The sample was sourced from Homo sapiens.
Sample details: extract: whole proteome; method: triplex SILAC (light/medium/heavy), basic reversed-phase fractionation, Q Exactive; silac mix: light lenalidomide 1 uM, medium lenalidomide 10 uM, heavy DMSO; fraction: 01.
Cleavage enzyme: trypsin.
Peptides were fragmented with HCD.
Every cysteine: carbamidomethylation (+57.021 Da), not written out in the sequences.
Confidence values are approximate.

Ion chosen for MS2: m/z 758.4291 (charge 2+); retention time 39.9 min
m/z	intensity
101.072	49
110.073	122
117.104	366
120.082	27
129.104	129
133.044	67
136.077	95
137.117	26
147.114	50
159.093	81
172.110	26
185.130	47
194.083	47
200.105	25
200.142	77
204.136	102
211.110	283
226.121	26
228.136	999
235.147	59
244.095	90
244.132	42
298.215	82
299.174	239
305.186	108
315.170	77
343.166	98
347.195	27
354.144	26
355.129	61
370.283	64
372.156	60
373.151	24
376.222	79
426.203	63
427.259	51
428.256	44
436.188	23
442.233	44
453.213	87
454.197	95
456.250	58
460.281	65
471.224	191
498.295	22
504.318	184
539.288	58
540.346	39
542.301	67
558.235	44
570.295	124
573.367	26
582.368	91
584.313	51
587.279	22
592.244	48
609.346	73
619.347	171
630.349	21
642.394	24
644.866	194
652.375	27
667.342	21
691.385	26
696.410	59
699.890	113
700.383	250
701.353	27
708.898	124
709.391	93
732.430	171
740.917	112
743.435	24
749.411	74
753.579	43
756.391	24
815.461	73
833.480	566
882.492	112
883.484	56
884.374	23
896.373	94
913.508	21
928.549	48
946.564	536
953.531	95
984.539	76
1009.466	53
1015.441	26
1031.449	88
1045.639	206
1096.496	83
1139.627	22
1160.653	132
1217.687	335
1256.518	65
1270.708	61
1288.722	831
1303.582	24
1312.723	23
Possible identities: {"VQAGDVITIDKATGK": "99%"}
Mass error: +8.7 ppm
From protein: RuvB-like 2 (RUVBL2, Q9Y230)
Order taken from the database: none
Identified fragments: immonium Q (101.072) | y(1)-H2O (129.104) | y(1) (147.114) | internal-QA-CO (172.110) | internal-QA (200.105) | a(2) (200.142) | y(2) (204.136) | b(2)-NH3 (211.110) | b(2) (228.136) | internal-AGD (244.095) | internal-DK (244.132) | b(3) (299.174) | y(3) (305.186) | internal-DKA (315.170) | internal-AGDV (343.166) | internal-QAGD (372.156) | y(4) (376.222) | internal-IDKA (428.256) | b(5)-H2O (453.213) | b(5)-NH3 (454.197) | b(5) (471.224) | y(5) (504.318) | a(6) (542.301) | b(6) (570.295) | y(12)++ (609.346) | y(6) (619.347) | y(13)++ (644.866) | y(14)-H2O++ (699.890) | y(14)-NH3++ (700.383) | y(14)++ (708.898) | y(7) (732.430) | y(8) (833.480) | y(9)-H2O (928.549) | y(9) (946.564) | y(10) (1045.639) | y(11) (1160.653) | y(12) (1217.687) | y(13)-H2O (1270.708) | y(13) (1288.722) | b(13) (1312.723)